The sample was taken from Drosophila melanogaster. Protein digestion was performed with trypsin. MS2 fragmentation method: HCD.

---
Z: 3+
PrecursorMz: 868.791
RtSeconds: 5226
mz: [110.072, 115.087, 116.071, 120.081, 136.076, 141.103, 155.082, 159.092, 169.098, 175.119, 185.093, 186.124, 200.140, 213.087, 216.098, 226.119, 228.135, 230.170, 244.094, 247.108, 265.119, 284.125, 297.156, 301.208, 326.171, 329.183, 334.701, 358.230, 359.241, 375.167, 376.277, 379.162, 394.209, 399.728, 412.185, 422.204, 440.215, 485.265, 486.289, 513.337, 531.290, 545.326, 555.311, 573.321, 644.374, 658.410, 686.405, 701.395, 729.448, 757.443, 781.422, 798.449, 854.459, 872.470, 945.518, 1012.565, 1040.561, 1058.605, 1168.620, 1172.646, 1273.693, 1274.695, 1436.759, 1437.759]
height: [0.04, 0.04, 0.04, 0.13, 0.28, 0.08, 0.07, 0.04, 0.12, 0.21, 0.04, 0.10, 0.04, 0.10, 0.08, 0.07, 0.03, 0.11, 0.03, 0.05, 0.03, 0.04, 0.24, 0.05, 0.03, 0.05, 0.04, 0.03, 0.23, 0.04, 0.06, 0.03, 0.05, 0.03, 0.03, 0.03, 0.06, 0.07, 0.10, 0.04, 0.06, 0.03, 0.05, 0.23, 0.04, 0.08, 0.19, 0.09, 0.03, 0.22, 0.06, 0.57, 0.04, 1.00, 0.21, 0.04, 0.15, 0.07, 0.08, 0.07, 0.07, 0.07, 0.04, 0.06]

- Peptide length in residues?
  Length: 23 residues.

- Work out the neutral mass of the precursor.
  In daltons, 2603.351, from (m/z − 1.00728) × 3.

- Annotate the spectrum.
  [(175.12, "y1 +R"), (359.24, "y3 +AL"), (531.29, "y5 +GD"), (644.37, "y6 +L"), (701.40, "y7 +G"), (798.45, "y8 +P"), (399.73, "y8++"), (945.52, "y9 +F"), (1058.61, "y10 +L"), (1172.65, "y11 +N"), (1273.69, "y12 +T"), (1436.76, "y13 +Y"), (301.21, "b1 +[+229.1629]-A"), (358.23, "b2 +G"), (486.29, "b3 +Q"), (573.32, "b4 +S"), (686.41, "b5 +L"), (757.44, "b6 +A"), (872.47, "b7 +D"), (1040.56, "b9 +PA"), (1168.62, "b10 +Q"), (781.42, "y8-NH3"), (555.31, "b4-H2O"), (854.46, "b7-H2O"), (545.33, "a4"), (658.41, "a5"), (729.45, "a6"), (1012.57, "a9"), (141.10, "internal PA-CO"), (155.08, "internal PG"), (169.10, "internal PA"), (185.09, "internal DP-CO"), (200.14, "internal NL-CO"), (213.09, "internal DP"), (216.10, "internal QS"), (228.14, "internal NL"), (244.09, "internal GDA"), (247.11, "internal YT-H2O"), (265.12, "internal YT"), (284.13, "internal ADP"), (297.16, "internal PAQ"), (329.18, "internal QSL"), (379.16, "internal YTN"), (412.19, "internal DPAQ"), (440.22, "internal PGLGD"), (120.08, "F immonium"), (136.08, "Y immonium"), (230.17, "intact tag"), (1274.70, "y12 iso1"), (1437.76, "y13 iso1")]

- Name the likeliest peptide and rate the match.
  [+229.1629]-AGQSLADPAQYTNLFPGLGDALR
How sure: 99%